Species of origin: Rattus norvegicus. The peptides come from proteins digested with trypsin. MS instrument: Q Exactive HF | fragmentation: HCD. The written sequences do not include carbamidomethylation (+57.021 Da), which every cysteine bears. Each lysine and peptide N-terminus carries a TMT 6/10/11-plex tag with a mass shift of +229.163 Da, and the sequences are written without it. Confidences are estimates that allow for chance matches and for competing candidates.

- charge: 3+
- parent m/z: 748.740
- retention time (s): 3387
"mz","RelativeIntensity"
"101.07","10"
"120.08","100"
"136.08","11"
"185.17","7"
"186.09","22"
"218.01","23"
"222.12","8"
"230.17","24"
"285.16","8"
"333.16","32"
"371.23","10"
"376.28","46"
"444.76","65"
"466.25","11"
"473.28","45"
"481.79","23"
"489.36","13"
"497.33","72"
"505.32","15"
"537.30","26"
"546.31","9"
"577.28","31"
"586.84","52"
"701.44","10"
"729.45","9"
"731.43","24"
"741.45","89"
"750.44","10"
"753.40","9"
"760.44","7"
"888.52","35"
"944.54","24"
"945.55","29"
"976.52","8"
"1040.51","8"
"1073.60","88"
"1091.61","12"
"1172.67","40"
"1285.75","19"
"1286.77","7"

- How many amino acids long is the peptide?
  15 residues long.

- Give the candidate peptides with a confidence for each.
  WISLTNFISEATM(+15.99)EK [0.99]

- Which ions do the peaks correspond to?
  imm(F) (120.08) | b7-H2O (1073.60) | y1 (376.28) | cleaved tag (230.17) | b6 (944.54) | y2 (505.32) | b7 (1091.61) | b4 (729.45) | y4 (753.40) | y7 (1040.51) | y5-CH4SO (760.44)

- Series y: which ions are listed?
  y1, y2, y4 and y7.